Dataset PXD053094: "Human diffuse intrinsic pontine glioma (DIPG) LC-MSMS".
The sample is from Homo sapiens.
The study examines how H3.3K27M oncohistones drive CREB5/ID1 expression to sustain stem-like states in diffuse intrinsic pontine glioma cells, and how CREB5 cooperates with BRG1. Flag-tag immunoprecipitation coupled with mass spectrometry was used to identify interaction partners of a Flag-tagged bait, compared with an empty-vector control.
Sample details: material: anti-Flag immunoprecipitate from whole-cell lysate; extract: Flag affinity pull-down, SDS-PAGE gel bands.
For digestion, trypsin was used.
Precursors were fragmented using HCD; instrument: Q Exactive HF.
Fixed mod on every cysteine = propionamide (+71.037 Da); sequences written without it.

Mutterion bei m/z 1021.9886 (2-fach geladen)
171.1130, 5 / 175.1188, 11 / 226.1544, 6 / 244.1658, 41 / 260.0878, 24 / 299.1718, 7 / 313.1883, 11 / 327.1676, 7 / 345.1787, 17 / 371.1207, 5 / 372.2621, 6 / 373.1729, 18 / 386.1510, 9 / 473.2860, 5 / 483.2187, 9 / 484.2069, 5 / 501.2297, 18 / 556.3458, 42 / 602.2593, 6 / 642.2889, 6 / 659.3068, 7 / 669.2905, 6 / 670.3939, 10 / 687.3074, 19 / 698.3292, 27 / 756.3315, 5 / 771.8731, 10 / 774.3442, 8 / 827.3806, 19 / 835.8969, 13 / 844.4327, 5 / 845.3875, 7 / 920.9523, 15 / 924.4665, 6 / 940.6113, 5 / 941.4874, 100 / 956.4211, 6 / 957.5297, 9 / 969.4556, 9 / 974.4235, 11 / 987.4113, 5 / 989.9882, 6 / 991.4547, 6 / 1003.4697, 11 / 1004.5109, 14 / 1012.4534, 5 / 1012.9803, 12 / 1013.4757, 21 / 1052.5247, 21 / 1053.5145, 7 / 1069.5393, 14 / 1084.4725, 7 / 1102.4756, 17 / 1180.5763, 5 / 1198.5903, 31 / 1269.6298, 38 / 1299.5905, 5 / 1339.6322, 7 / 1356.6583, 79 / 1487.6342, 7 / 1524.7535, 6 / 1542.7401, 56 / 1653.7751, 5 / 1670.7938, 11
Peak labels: 244.1658 y2; 372.2621 y3; 556.3458 y5; 670.3939 y6; 844.4327 y7; 941.4874 y8; 1069.5393 y9; 1198.5903 y10; 1269.6298 y11; 1356.6583 y12; 1542.7401 y13; 771.8731 y13^2; 1670.7938 y14; 835.8969 y14^2; 920.9523 y16^2; 260.0878 b3; 373.1729 b4; 501.2297 b5; 687.3074 b6; 774.3442 b7; 845.3875 b8; 974.4235 b9; 1102.4756 b10; 1487.6342 b13; 226.1544 y2-H2O; 924.4665 y8-NH3; 1052.5247 y9-NH3; 1180.5763 y10-H2O; 1339.6322 y12-NH3; 1653.7751 y14-NH3; 969.4556 y17-H2O^2; 483.2187 b5-H2O; 484.2069 b5-NH3; 669.2905 b6-H2O; 756.3315 b7-H2O; 827.3806 b8-H2O; 956.4211 b9-H2O; 1084.4725 b10-H2O; 345.1787 a4; 1012.9803 precursor-H2O^2; 1013.4757 precursor-NH3^2; 171.1130 internal GL; 299.1718 internal GLQ; 313.1883 internal PSK; 386.1510 internal PCN; 698.3292 internal PCNPSK
Top hit: SDGLQWSAEQPCNPSKPK
How sure: 99%
Competing matches: nothing close
Molecular formula: C87H135N25O30S | Mass error: +4.8 ppm | Bonds covered: 14 of 17 | Source protein: SPATS2-like protein (SPATS2L, Q9NUQ6) | Location: 174-191 | Protein's organism: Homo sapiens | Precursor neutral mass: 2041.963 Da | Residues the ladder does not order: S1-D2, P14-S15, P17-K18